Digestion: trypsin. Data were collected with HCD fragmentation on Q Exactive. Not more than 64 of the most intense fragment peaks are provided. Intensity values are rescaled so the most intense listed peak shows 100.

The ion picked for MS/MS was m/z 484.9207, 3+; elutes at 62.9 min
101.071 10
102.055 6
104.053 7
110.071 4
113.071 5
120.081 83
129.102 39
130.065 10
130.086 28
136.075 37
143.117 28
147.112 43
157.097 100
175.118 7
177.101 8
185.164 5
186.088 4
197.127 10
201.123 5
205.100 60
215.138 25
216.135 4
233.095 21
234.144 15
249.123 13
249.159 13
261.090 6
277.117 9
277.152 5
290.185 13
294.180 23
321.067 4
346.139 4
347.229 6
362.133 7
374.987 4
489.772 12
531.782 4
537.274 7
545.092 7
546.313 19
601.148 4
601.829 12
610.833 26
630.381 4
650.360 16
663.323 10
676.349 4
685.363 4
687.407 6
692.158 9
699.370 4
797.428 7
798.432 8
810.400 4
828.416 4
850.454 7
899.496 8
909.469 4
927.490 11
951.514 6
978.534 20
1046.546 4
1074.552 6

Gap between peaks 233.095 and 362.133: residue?
The gap amounts to 129.038; the matching residue is glutamate (E) at residue mass 129.043.

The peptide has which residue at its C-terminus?
Lysine, K.

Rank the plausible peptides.
TMEIGGDRVTVFK - firm, 99%

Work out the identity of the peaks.
m/z 102.055: imm E
m/z 104.053: imm M
m/z 120.081: imm F
m/z 129.102: y1-H2O
m/z 130.086: y1-NH3
m/z 147.112: y1
m/z 197.127: y3++
m/z 201.123: int(VT)
m/z 205.100: a2
m/z 233.095: b2
m/z 261.090: int(ME)
m/z 277.152: y2-NH3
m/z 294.180: y2
m/z 362.133: b3
m/z 489.772: y9++
m/z 546.313: y10++
m/z 601.829: y11-H2O++
m/z 610.833: y11++
m/z 676.349: y12++
m/z 978.534: y9

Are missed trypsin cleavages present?
1 left uncut: after R8.

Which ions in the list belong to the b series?
b2 and b3.

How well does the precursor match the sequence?
The mass error is -2.7 ppm, as the calculated m/z is 484.9220.